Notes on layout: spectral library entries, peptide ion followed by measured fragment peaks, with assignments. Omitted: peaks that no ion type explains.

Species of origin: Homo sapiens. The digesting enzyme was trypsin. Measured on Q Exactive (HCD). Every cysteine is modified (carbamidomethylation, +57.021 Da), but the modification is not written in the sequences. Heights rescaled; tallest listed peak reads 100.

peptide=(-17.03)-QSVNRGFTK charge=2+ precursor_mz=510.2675
129.102,100 (y1-H2O)
772.372,61 (b7)
147.113,56 (y1)
120.081,48 (Imm-F)
130.086,48 (y1-NH3)
744.377,45 (a7)
845.423,40 (a8)
873.418,33 (b8)
248.160,28 (y2)
501.755,26 (p-NH3^2)
625.301,26 (b6)
501.262,24 (p-H2O^2)
855.409,15 (b8-H2O)
568.283,13 (b5)
101.071,12 (Imm-Q)
722.393,11 (y6)
361.195,10 (RGF internal)
230.150,8 (y2-H2O)
437.213,8 (b8^2)
Chance of being right: 0.98

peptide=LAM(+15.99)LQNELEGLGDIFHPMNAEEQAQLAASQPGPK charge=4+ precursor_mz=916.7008
755.403,100 (y8)
398.239,61 (y4)
684.366,52 (y7)
868.487,46 (y9)
613.329,27 (y6)
996.545,19 (y10)
332.163,16 (b3)
101.071,15 (Imm-Q)
1115.537,14 (b10)
816.390,13 (b7)
200.103,11 (QA internal)
102.055,10 (Imm-E)
1067.583,10 (y11)
573.307,9 (b5)
799.362,9 (b7-NH3)
240.098,9 (EQ-H2O internal)
1170.551,9 (b21^2)
979.521,9 (y10-NH3)
1058.517,9 (b9)
489.771,7 (y10-H2O^2)
445.247,6 (b4)
258.108,6 (EQ internal)
1235.073,6 (b22^2)
526.298,6 (y5)
1228.620,6 (b11)
509.272,6 (y5-NH3)
929.480,6 (b8)
244.165,5 (y2)
1106.029,5 (b20^2)
687.348,4 (b6)
185.128,4 (b2)
1098.518,4 (b10-NH3)
301.187,4 (y3)
1162.043,4 (b21-NH3^2)
1070.504,4 (b19^2)
313.187,4 (AQL internal)
242.149,3 (LQ internal)
120.081,3 (Imm-F)
157.133,3 (a2)
Chance of being right: 0.99

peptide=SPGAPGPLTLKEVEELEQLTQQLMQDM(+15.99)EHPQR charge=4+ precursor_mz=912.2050
242.113,100 (b3)
400.230,88 (y3)
313.150,87 (b4)
285.155,59 (a4)
1111.886,58 (y28^3)
157.097,31 (a2)
295.140,30 (b4-H2O)
1187.490,26 (y9)
185.092,22 (b2)
1056.451,22 (y8)
537.288,19 (y4)
829.371,19 (y13^2)
226.118,18 (PQ internal)
224.103,16 (b3-H2O)
155.081,16 (PG internal)
1300.575,15 (y10)
928.392,14 (y7)
1314.606,13 (y21^2 13C)
175.119,13 (y1)
813.365,12 (y6)
885.916,12 (y14^2)
1014.465,12 (y16^2)
949.945,11 (y15^2)
1071.508,11 (y17^2 13C)
1123.494,11 (y9-CH4SO)
1200.048,10 (y19^2)
1378.159,9 (y22^2)
579.349,9 (PGPLTL internal)
365.218,9 (PGPL internal)
1060.526,8 (y26^3)
1135.532,8 (y18^2)
1428.632,8 (y11)
941.434,8 (y15-NH3^2)
594.249,7 (y9^2)
1236.575,7 (y10-CH4SO)
1071.004,7 (y17^2)
778.848,7 (y12^2)
650.792,7 (y10^2)
992.451,7 (y8-CH4SO)
1657.737,7 (y13)
1314.107,7 (y21^2)
101.071,6 (Imm-Q)
938.483,6 (b18^2)
666.328,6 (y5)
Chance of being right: 0.99

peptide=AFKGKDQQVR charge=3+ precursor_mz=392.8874
120.081,100 (Imm-F)
479.774,67 (y8^2)
830.445,65 (y7)
191.118,57 (a2)
645.330,46 (y5)
415.727,43 (y7^2)
530.303,29 (y4)
471.262,21 (y8-NH3^2)
175.119,20 (y1)
553.307,13 (y9^2)
186.123,12 (KG internal)
513.277,11 (y4-NH3)
369.208,11 (y9^3)
274.187,10 (y2)
773.424,10 (y6)
402.245,10 (y3)
387.216,7 (y6^2)
813.420,7 (y7-NH3)
407.213,7 (y7-NH3^2)
276.170,6 (FK internal)
628.305,5 (y5-NH3)
470.769,5 (y8-H2O^2)
320.185,2 (y8^3)
101.108,2 (Imm-K)
378.703,2 (y6-NH3^2)
219.113,2 (b2)
544.797,2 (y9-NH3^2)
385.218,2 (y3-NH3)
158.092,2 (y1-NH3)
257.160,2 (y2-NH3)
429.246,2 (KGKD internal)
512.294,1 (y4-H2O)
101.071,1 (Imm-Q)
Chance of being right: 0.99

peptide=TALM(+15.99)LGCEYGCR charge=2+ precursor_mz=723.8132
901.327,100 (y7)
1014.410,77 (y8)
173.092,29 (b2)
286.176,24 (b3)
1097.447,23 (y9-CH4SO)
844.305,19 (y6)
1161.445,18 (y9)
433.211,17 (b4)
555.233,17 (y4)
175.119,16 (y1)
145.097,14 (a2)
392.171,11 (y3)
684.276,10 (y5)
691.810,9 (p-CH4SO^2)
136.075,8 (Imm-Y)
1210.525,7 (y10-CH4SO)
268.164,6 (b3-H2O)
1274.529,6 (y10)
133.043,5 (Imm-C(cam))
Chance of being right: 0.99